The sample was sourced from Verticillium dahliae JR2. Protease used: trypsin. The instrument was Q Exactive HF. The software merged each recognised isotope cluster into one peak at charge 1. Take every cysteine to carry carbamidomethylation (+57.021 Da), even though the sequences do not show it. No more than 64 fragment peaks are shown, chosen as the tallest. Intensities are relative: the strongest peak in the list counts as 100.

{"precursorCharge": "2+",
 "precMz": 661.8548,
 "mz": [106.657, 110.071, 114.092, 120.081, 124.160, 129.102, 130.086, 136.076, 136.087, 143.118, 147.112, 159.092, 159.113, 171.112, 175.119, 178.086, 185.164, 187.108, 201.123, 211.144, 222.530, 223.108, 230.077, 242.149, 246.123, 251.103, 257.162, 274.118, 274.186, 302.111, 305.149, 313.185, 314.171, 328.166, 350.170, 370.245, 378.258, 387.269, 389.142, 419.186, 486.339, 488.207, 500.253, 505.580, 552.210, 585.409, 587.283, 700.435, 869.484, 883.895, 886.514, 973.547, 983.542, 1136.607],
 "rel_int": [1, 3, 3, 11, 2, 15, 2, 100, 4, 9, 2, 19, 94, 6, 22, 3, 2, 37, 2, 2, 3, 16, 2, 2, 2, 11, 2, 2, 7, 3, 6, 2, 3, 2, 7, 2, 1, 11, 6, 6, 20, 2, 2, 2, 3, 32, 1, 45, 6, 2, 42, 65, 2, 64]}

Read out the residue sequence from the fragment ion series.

With m/z 661.8548 and charge 2+, the precursor has a neutral mass of 1321.695 Da.

y fragments, read from the C-terminus, starting with one water and one proton (19.018):
y1 175.119: +156.101 = R
y2 274.186: +99.067 = V
y3 387.269: +113.083 = L/I
y4 486.339: +99.070 = V
y5 585.409: +99.070 = V
y6 700.435: +115.026 = D
y7 886.514: +186.079 = W
y8 973.547: +87.033 = S
y9 1136.607: +163.060 = Y
Going from the last y ion to the whole peptide (MH+): 186.10 = a gap that fits W, or S + V (order open)

b ions: N-terminus first, starting mass one proton (1.007):
b2 187.108: +186.101 = a gap that fits S + V (order open)
b3 350.170: +163.062 = Y

That gives [186.101 Da]YSWDVVLVR; these steps do not settle the rest. Any L could be I.

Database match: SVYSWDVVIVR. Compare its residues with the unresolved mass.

Gap 186.101 -> SV (186.100)
The peptide's calculated mass is 1321.703 Da.

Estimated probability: 0.90
Annotation: 136.08 imm(Y), 159.09 imm(W), 159.11 a2, 175.12 y1, 187.11 b2, 223.11 int(YS-28), 246.12 int(SW-28), 251.10 int(YS), 257.16 y2-17, 274.12 int(SW), 274.19 y2, 302.11 int(WD), 314.17 int(DVV), 350.17 b3, 370.25 y3-17, 387.27 y3, 486.34 y4, 500.25 int(WDVV), 552.21 int(YSWD), 585.41 y5, 700.44 y6, 869.48 y7-17, 886.51 y7, 973.55 y8, 1136.61 y9